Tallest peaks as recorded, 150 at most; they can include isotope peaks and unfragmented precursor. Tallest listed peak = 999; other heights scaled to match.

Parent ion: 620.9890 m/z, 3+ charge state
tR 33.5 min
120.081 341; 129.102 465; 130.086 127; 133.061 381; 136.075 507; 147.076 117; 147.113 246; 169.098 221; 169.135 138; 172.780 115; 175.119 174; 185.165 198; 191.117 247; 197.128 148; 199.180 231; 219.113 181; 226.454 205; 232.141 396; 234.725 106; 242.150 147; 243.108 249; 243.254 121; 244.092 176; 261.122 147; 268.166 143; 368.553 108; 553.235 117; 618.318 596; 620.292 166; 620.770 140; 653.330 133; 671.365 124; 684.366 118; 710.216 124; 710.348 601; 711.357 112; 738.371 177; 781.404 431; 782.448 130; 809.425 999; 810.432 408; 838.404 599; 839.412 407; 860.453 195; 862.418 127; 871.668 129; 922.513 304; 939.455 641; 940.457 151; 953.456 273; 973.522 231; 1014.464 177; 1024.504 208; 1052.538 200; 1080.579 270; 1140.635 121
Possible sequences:
- NRPLGDGVITGYGTIDGR, confident, 99%
Mods: none
Matched intensity: 49%
Bond coverage: 9 of 17
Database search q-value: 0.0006
Measured neutral mass: 1859.945 Da
Residues the ladder does not order: N1-D6, G13-D16
Labelled peaks: 136.075 imm Y, 175.119 y1, 232.141 y2, 268.166 internal PLG, 618.318 y6, 653.330 b6, 710.348 b7, 711.357 b7 iso1, 738.371 y15-H2O++, 809.425 b8, 810.432 b8 iso1, 838.404 y8, 839.412 y8 iso1, 922.513 b9, 939.455 y9, 940.457 y9 iso1, 1052.538 y10, 1080.579 b11

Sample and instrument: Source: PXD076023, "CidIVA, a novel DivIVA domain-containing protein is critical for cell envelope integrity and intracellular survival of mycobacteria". Sample conditions: organism: Mycobacterium smegmatis; material: cell lysate immunoprecipitate; treatment: anti-FLAG pull-down; time: 12 h growth. Enzyme: trypsin. Run on orbitrap, fragmented with HCD.